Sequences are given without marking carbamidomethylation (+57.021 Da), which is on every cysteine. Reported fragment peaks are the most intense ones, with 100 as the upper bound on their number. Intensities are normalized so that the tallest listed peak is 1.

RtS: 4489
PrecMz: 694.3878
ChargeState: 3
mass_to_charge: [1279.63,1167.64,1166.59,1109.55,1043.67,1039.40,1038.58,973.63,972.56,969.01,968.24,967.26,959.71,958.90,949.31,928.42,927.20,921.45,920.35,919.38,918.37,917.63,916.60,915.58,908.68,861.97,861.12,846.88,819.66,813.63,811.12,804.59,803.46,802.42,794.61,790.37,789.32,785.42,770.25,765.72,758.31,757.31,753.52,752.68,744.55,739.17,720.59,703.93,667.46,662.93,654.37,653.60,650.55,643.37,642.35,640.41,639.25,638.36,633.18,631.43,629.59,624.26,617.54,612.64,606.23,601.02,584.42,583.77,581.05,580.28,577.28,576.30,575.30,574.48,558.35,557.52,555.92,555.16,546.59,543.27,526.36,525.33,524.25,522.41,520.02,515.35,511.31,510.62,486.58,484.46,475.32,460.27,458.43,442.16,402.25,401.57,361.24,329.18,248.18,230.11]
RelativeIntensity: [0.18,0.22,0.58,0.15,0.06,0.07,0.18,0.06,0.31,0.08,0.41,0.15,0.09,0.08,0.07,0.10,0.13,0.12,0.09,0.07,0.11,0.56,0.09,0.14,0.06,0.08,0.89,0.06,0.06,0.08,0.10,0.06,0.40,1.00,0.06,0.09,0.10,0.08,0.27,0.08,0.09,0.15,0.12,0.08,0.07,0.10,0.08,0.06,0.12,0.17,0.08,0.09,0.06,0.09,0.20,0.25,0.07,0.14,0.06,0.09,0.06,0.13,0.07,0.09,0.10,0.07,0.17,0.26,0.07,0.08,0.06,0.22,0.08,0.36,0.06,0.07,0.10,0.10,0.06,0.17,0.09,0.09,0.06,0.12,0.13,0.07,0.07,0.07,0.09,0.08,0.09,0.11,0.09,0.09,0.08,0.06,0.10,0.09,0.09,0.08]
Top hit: LDTGGVVDPLAAGILDNVITK
Confidence: firm
Other contenders: n/a
Modifications: none
Calculated monoisotopic mass: 2080.1416 Da
Cleavages seen: 15 of 20
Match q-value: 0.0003
Observed mass: 2080.142 Da
Labelled peaks: 248.18 [y2] | 361.24 [y3] | 460.27 [y4] | 574.48 [y5] | 802.42 [y7] | 915.58 [y8] | 458.43 [y8^2] | 972.56 [y9] | 1043.67 [y10] | 522.41 [y10^2] | 662.93 [y13^2] | 720.59 [y14^2] | 770.25 [y15^2] | 819.66 [y16^2] | 927.20 [y19^2] | 543.27 [b6] | 642.35 [b7] | 757.31 [b8] | 484.46 [b10^2] | 1038.58 [b11] | 520.02 [b11^2] | 1109.55 [b12] | 1166.59 [b13] | 583.77 [b13^2] | 1279.63 [b14] | 640.41 [b14^2] | 861.12 [b18^2] | 917.63 [b19^2] | 968.24 [b20^2] | 230.11 [y2-18] | 785.42 [y7-17] | 475.32 [b10-18^2] | 631.43 [b14-18^2] | 908.68 [b19-18^2] | 575.30 [y5+i] | 643.37 [b7+i] | 758.31 [b8+i] | 803.46 [y7+i] | 916.60 [y8+i] | 973.63 [y9+i] | 1039.40 [b11+i] | 1167.64 [b13+i]

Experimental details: Sample organism: Trypanosoma cruzi Dm28c. Experimental condition: strain: Dm28c; treatment: pull-down bait TcSub2. The protease here was trypsin. Instrument: LTQ Orbitrap XL ETD. Fragments were measured at unit resolution, so match them within 0.5 m/z.